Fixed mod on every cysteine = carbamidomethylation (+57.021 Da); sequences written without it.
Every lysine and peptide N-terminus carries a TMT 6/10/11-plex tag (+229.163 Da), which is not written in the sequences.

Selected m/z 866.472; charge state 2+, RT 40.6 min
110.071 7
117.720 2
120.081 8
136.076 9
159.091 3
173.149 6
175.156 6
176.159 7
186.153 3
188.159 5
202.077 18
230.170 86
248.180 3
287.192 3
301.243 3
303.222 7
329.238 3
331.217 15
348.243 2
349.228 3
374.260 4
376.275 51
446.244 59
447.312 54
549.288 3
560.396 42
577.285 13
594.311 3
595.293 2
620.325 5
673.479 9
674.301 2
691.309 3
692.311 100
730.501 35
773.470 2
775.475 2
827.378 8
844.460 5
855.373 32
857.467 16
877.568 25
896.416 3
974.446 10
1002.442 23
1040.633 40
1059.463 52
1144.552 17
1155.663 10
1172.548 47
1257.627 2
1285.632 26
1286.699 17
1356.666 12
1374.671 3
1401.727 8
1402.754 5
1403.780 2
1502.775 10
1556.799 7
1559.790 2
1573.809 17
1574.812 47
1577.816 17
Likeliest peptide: TDMDYFGIIAK
Confidence: 0.99
Chemical formula: C74[13C]8H128N14[15N]2O22S
Monoisotopic mass: 1730.9319 Da
Matched intensity: 79%
Backbone bonds with an ion: 10 of 10
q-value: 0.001
Neutral mass: 1730.929 Da
Explained peaks: y1 (376.275) | y2 (447.312) | y3 (560.396) | y4 (673.479) | y5 (730.501) | y6 (877.568) | y7 (1040.633) | y8 (1155.663) | y9 (1286.699) | y10 (1401.727) | b1 (331.217) | b2 (446.244) | b3 (577.285) | b4 (692.311) | b5 (855.373) | b6 (1002.442) | b7 (1059.463) | b8 (1172.548) | b9 (1285.632) | b10 (1356.666) | b4-H2O (674.301) | a1 (303.222) | a3 (549.288) | a5 (827.378) | a6 (974.446) | a8 (1144.552) | precursor-H2O(2+) (857.467) | immonium F (120.081) | immonium Y (136.076) | whole tag (230.170)

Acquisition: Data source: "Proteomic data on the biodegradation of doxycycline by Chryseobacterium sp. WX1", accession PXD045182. The sample under study is from Chryseobacterium sp. P567. A doxycycline-degrading bacterium, Chryseobacterium sp. WX1, was studied to understand the molecular basis of doxycycline degradation. Cells were grown in triplicate in degradation medium with or without doxycycline (50 mg/L) for 24 h, and proteomes were compared by TMT-labelled quantitative proteomics, with the pooled TMT sample fractionated into 14 runs. Sample conditions: strain: WX1; material: cells; time: 24 h; medium: doxycycline degradation medium. The sample was digested using trypsin. The instrument was Orbitrap Exploris 480, and the fragmentation method was HCD.